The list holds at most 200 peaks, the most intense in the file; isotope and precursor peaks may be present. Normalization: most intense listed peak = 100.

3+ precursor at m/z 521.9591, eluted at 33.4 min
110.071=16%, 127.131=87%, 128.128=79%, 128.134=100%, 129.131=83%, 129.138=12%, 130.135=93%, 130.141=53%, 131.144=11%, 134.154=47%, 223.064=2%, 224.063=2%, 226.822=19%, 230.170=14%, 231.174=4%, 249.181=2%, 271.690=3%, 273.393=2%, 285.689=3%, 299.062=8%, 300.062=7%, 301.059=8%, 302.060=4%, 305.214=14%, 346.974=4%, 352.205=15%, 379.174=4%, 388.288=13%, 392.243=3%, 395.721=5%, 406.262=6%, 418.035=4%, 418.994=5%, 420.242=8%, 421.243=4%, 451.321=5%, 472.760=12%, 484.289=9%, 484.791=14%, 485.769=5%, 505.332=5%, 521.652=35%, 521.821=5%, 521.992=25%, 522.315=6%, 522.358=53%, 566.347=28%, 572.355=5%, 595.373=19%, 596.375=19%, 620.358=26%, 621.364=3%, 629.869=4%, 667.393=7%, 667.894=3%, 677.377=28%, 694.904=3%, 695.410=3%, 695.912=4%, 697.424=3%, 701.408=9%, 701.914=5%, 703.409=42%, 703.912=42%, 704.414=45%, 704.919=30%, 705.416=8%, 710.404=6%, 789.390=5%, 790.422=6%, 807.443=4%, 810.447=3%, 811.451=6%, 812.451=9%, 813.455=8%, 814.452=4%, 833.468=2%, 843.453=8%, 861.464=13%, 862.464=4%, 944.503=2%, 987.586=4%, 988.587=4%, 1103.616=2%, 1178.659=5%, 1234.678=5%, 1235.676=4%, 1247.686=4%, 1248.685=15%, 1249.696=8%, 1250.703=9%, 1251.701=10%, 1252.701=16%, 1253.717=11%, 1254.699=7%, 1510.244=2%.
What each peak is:
y2 566.347
y3 703.409
y3++ 352.205
y4++ 395.721
y6 944.503
y6++ 472.760
b1 406.262
b2 505.332
b3 620.358
b4 677.377
b6 861.464
b6-H2O 843.453
a6 833.468
int(GPSH) 379.174
imm. H 110.071
cleaved tag 305.214
reporter ion 127.131
reporter ion 128.128
reporter ion 128.134
reporter ion 129.131
reporter ion 129.138
reporter ion 130.135
reporter ion 130.141
reporter ion 131.144
reporter ion 134.154
b3 isotope 621.364
b6 isotope 862.464
Rank 1: (+304.21)-TVDGPSHK(+304.21)D
P(correct): 99%
Formula: C55[13C]14H112N14[15N]4O22; Calculated mass: 1562.8550 Da; Precursor error: +0.3 ppm; Cleavages seen: 7 of 8; Precursor neutral mass: 1562.855 Da; Peptide ends: one end was not made by the enzyme

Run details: Digestion was done with trypsin. Which instrument? Orbitrap Fusion Lumos.